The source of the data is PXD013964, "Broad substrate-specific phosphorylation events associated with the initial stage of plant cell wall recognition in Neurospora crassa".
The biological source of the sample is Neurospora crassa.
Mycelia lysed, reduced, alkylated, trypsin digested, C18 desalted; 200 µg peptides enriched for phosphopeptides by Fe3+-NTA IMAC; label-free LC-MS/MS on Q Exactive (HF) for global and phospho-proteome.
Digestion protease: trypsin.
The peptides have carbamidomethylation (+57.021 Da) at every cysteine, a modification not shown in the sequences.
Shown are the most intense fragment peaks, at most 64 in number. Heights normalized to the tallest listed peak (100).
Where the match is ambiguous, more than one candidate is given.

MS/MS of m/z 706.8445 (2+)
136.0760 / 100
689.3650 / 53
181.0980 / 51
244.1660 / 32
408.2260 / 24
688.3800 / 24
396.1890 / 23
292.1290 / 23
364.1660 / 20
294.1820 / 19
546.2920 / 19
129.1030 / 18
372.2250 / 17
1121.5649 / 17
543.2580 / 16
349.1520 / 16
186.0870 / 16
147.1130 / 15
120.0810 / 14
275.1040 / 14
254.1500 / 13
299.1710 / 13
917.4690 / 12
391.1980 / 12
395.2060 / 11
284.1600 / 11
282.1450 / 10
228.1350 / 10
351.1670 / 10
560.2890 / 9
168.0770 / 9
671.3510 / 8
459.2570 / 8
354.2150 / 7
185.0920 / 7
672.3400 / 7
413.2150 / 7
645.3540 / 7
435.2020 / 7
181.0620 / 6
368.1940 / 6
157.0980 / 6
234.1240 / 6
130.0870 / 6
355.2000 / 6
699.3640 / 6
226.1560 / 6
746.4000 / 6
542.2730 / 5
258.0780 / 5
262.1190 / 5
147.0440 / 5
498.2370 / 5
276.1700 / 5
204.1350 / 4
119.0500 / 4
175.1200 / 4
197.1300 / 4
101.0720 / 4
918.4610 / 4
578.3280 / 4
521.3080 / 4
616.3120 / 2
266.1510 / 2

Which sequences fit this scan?
- YQGFGNTVSSQPK (99%)

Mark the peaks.
101.0720: imm(Q) | 120.0810: imm(F) | 129.1030: y1-H2O | 130.0870: y1-NH3 | 136.0760: imm(Y) | 147.1130: y1 | 226.1560: y2-H2O | 244.1660: y2 | 262.1190: internal-GFG | 275.1040: b2-NH3 | 292.1290: b2 | 349.1520: b3 | 354.2150: y3-H2O | 355.2000: y3-NH3 | 372.2250: y3 | 459.2570: y4 | 546.2920: y5 | 616.3120: y12-H2O++ | 645.3540: y6 | 746.4000: y7 | 917.4690: y9 | 1121.5649: y11

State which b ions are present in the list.
b2 and b3.

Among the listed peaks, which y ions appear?
y1, y2, y3, y4, y5, y6, y7, y9 and y11.

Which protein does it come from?
Zinc finger protein gcs1 (NCU07734, Q7S8Q7), residues 209 to 221.